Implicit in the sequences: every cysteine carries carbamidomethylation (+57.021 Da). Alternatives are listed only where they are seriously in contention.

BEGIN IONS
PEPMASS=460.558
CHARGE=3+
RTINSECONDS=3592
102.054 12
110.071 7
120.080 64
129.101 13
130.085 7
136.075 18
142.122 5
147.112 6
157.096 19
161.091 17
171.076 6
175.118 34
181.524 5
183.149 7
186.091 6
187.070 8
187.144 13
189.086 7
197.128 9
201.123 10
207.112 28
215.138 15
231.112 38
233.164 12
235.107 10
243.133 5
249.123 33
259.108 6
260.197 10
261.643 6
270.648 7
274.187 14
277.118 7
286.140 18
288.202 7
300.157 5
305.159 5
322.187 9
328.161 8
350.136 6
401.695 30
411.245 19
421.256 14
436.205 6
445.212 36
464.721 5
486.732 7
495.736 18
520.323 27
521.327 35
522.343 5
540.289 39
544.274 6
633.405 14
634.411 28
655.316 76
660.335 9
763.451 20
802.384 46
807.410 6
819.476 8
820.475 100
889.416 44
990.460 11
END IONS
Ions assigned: 175.12 is y1, 274.19 is y2, 411.25 is y3, 540.29 is y4, 270.65 is y4^2, 655.32 is y5, 328.16 is y5^2, 802.38 is y6, 401.70 is y6^2, 889.42 is y7, 445.21 is y7^2, 990.46 is y8, 495.74 is y8^2, 277.12 is b2, 261.64 is y4-H2O^2, 436.21 is y7-H2O^2, 486.73 is y8-H2O^2, 259.11 is b2-H2O, 102.05 is a1, 249.12 is a2, 161.09 is int(TS-CO), 171.08 is int(TS-H2O), 187.14 is int(LT-CO), 189.09 is int(TS), 197.13 is int(LT-H2O), 207.11 is int(SF-CO), 215.14 is int(LT), 235.11 is int(SF), 350.14 is int(SFD), 110.07 is H immonium, 120.08 is F immonium
Likeliest peptide: EFLTSFDEHVR (99%)
Modifications: none; Chemical formula: C62H90N16O20; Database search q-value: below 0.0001; Protein match: Transcription elongation factor SPT6 (SPT6, S8ESH5); Residues: 573-583; Protein's organism: Toxoplasma gondii; Order taken from the database: E1-F2

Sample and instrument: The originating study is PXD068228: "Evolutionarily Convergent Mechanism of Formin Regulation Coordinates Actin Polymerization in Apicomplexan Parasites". Sample: Toxoplasma gondii ME49. Sample conditions: strain: ME49; extract: in-gel tryptic digest. Cleavage enzyme: trypsin. Measured on Orbitrap Eclipse.